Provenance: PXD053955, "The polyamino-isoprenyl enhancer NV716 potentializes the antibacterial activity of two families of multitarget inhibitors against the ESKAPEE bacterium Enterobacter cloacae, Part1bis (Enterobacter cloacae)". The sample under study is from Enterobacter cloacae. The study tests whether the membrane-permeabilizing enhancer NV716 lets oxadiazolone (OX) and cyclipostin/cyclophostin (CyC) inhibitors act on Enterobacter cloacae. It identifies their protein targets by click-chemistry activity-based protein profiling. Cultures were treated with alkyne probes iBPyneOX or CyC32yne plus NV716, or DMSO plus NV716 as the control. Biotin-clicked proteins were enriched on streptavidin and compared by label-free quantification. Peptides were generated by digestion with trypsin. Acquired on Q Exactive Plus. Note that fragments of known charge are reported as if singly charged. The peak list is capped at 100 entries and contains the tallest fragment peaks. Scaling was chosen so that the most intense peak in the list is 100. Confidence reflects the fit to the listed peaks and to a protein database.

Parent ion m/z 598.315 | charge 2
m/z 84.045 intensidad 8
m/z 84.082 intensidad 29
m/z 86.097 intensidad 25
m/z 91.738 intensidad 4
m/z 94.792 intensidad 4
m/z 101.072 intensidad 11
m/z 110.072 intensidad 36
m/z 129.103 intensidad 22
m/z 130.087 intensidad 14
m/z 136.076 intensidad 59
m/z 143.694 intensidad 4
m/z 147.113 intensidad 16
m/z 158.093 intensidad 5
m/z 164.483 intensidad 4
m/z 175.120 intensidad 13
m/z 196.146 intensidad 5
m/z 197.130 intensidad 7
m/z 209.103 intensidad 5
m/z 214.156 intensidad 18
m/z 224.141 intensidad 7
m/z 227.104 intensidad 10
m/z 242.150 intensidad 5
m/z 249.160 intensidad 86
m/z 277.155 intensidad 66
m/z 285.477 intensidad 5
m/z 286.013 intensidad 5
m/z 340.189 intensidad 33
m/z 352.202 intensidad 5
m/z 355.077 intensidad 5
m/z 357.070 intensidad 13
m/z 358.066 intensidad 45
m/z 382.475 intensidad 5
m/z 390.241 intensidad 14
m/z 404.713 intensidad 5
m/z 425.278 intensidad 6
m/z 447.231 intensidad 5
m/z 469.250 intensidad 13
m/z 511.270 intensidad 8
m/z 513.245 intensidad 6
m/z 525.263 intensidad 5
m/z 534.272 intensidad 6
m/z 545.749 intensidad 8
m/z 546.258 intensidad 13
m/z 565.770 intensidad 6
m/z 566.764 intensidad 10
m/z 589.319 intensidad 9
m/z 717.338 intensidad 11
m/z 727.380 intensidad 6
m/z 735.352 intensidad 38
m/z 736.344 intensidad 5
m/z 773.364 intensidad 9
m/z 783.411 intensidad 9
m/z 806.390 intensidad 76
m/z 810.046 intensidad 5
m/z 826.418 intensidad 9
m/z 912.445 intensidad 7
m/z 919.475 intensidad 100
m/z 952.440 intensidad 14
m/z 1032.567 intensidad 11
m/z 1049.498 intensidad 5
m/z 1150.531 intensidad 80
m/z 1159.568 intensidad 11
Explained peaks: 147.113 is y1, 469.250 is y4, 735.352 is y6, 806.390 is y7, 919.475 is y8, 1032.567 is y9, 277.155 is b2, 390.241 is b3, 727.380 is b6, 912.445 is b8, 1049.498 is b9, 525.263 is b9 2+, 129.103 is y1-H2O, 130.087 is y1-NH3, 717.338 is y6-H2O, 249.160 is a2, 589.319 is precursor-H2O 2+, 209.103 is internal AH, 84.045 is immonium E-H2O, 84.082 is immonium K-NH3, 86.097 is immonium L/I, 101.072 is immonium Q, 110.072 is immonium H, 136.076 is immonium Y
Likeliest peptide: YLLAHEQGHK (prob. 0.99)
Formula: C54H82N16O15
Calculated mass: 1194.6146 Da
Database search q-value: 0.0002
Protein match: Ribonuclease R (rnr, A0A7H8U9V1)
Protein's organism: Enterobacter cloacae
Residues whose order the peaks leave open: H5-E6, Q7-G8